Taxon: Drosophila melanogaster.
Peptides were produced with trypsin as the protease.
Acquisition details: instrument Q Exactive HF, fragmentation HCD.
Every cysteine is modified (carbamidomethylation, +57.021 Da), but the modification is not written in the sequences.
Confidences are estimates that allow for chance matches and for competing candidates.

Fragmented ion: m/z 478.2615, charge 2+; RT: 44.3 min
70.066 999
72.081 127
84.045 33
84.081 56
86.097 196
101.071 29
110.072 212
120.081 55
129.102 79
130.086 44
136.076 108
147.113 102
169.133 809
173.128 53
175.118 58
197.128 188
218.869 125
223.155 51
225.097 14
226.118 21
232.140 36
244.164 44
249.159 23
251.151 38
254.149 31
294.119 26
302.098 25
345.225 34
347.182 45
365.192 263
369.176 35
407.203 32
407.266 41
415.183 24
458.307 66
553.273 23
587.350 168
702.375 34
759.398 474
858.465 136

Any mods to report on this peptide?
No, none.

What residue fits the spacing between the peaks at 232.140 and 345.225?
Gap: 113.085 | Match: leucine or isoleucine (L/I) | Residue mass: 113.084

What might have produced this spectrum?
PVGDELLGR, probability 0.99

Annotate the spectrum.
- immonium P, 70.066
- a2, 169.133
- y7, 759.398
- immonium L/I, 86.097
- b2, 197.128
- y5, 587.350
- y8, 858.465
- immonium V, 72.081
- y4, 458.307
- y1, 175.118
- y2, 232.140
- b4, 369.176
- y6, 702.375
- y3, 345.225
- immonium E-H2O, 84.045
- b3, 254.149
- int(GDE), 302.098
- int(GDEL), 415.183